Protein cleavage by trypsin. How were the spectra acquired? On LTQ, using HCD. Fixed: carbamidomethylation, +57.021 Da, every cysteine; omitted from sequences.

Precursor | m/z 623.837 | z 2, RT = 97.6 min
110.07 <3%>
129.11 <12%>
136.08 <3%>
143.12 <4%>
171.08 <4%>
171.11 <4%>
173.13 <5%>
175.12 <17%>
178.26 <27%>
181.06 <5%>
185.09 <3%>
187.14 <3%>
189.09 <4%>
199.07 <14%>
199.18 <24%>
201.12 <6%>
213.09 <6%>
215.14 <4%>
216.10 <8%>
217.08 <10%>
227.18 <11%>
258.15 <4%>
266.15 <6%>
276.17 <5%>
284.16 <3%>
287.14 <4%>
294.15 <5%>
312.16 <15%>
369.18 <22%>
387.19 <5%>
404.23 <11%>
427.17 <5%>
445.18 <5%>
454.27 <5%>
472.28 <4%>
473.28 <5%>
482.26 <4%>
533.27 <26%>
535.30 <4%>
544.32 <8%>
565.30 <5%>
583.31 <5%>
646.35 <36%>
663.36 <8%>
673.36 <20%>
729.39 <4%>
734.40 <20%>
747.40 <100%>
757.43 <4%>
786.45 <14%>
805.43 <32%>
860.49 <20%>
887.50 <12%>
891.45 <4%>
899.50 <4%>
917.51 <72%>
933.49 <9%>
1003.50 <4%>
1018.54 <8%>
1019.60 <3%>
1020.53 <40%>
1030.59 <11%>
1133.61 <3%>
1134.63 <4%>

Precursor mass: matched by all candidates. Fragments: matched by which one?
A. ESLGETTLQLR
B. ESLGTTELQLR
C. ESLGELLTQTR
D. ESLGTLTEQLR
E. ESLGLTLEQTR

Option: E; peptide: ESLGLTLEQTR. Number of matched b and y ions: 6 for A, 6 for B, 8 for C, 7 for D and 11 for E.

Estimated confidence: 99%
Assignments:
LG-CO internal: 143.12
LG internal: 171.11
SL-CO internal: 173.13
y1: 175.12
LT-CO internal: 187.14
a2: 189.09
b2-H2O: 199.07
SL internal: 201.12
LT internal: 215.14
b2: 217.08
SLG internal: 258.15
y2: 276.17
b3-H2O: 312.16
b4-H2O: 369.18
b4: 387.19
y3: 404.23
b5-H2O: 482.26
y4: 533.27
b6-H2O: 583.31
y5: 646.35
y6-H2O: 729.39
y6: 747.40
y7: 860.49
y8-H2O: 899.50
y8: 917.51
y9: 1030.59
Looks chimeric with: LLSQAAQNFVR (2+), giving b2 227.18, y4 535.30, y5 663.36, y6 734.40, y7 805.43, y8 933.49, y9 1020.53, y10 1133.61